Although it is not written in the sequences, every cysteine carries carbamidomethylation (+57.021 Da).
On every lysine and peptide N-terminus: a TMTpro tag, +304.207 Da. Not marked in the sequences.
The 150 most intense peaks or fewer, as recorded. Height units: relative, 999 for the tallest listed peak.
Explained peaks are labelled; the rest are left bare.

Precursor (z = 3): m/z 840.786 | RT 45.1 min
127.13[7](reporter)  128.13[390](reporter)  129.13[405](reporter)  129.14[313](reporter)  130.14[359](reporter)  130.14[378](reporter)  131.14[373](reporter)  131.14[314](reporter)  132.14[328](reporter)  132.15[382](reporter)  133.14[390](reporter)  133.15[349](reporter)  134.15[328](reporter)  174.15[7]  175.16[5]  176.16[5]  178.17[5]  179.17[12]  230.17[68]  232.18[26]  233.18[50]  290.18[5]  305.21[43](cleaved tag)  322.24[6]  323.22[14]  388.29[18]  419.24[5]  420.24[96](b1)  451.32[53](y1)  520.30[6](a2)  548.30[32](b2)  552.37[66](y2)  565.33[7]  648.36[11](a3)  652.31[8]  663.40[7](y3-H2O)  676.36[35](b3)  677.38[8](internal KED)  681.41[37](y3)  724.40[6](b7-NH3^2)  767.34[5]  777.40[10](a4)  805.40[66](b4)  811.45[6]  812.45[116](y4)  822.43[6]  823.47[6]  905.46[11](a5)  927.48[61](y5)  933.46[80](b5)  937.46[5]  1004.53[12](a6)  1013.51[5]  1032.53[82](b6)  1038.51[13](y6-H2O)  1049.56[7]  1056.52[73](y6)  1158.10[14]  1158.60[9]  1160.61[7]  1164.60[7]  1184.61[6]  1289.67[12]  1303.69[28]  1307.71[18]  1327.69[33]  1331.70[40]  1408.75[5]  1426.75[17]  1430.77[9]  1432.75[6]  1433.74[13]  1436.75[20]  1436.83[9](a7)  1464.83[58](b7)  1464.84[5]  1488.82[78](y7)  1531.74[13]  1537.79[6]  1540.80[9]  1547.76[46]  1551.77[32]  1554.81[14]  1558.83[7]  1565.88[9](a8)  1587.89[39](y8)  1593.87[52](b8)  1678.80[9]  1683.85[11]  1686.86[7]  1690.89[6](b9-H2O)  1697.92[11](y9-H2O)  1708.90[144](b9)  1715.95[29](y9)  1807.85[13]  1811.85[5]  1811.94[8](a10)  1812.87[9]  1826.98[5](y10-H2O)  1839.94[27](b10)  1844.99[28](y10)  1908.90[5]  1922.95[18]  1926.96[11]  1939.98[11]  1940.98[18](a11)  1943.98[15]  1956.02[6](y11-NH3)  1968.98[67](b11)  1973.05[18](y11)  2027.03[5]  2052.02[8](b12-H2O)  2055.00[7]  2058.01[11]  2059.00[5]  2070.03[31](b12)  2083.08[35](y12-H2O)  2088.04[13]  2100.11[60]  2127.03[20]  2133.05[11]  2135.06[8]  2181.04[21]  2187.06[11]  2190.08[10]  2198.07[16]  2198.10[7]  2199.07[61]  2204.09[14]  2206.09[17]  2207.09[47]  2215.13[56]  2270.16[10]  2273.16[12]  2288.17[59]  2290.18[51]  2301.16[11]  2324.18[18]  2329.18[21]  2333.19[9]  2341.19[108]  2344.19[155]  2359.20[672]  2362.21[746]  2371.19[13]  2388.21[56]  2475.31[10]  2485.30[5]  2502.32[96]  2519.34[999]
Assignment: DQQEQVKEDMETK, near certain
Molecular formula: C88[13C]21H181N21[15N]6O37S | Share of listed intensity explained: 58% | Bonds covered: 12 of 12 | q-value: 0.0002 | Neutral mass: 2519.336 Da

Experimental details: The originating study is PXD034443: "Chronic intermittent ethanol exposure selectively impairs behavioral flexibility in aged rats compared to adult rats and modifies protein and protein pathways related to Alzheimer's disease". Species of origin: Rattus norvegicus. The sample: material: hippocampus; time: aged (70 weeks old at start); tmt mix: ethanol gavage and water gavage rats; fraction: 14. Cleavage enzyme: trypsin. Instrument of acquisition: Q Exactive HF.